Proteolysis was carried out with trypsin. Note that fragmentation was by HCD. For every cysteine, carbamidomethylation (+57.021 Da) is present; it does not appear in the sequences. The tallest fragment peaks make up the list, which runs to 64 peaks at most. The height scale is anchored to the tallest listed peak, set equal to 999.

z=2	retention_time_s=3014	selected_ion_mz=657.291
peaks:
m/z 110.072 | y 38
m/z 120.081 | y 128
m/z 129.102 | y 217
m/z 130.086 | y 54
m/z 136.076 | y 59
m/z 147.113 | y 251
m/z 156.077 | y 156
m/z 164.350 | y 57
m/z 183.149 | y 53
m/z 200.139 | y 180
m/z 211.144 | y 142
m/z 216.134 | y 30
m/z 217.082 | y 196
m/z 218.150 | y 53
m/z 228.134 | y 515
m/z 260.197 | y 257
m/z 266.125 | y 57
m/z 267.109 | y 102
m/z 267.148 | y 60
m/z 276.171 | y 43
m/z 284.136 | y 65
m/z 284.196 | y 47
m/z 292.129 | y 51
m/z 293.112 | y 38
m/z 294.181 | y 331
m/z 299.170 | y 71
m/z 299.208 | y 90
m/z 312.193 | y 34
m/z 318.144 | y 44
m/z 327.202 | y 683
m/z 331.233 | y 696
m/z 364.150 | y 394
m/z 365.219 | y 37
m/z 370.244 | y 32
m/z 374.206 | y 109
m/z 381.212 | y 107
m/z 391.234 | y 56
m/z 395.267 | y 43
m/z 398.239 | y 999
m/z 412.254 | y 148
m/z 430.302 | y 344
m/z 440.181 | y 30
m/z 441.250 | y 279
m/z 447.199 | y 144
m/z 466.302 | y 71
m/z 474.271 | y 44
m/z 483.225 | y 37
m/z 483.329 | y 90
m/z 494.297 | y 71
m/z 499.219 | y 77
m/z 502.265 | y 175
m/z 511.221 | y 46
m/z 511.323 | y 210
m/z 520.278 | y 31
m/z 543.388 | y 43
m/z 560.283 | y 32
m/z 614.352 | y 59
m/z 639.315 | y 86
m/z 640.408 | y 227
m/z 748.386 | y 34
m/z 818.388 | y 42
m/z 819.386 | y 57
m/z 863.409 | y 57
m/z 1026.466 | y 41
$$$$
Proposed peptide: ASEYDSALASGDK, 50%
Measured neutral mass: 1312.567 Da
Peaks accounted for:
- y1-H2O, 129.102
- y1-NH3, 130.086
- immonium Y, 136.076
- y1, 147.113
- y8, 748.386
- y9, 863.409
- y10, 1026.466